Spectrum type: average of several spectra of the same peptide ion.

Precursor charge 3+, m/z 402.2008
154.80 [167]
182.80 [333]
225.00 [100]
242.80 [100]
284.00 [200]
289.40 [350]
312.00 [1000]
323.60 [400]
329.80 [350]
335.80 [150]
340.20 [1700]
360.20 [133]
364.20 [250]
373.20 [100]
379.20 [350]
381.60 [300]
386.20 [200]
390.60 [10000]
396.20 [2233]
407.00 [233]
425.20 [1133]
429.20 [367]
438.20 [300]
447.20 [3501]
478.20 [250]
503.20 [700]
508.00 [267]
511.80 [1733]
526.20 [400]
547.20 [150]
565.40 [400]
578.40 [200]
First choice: E(pyro)AEITTMDGKK - high, 99%
Organism: Danio rerio
Identified fragments: 447.20 (y4+), 578.40 (y5+), 340.20 (y6++), 390.60 (y7++), 511.80 (y9++), 312.00 (b3+), 425.20 (b4+), 526.20 (b5+), 429.20 (y4-H2O+), 284.00 (a3+), 396.20 (p-H2O+++)

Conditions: Sample from Danio rerio. Peptides were fragmented with CID. Fragment masses are of low resolution, good to about 0.5 m/z.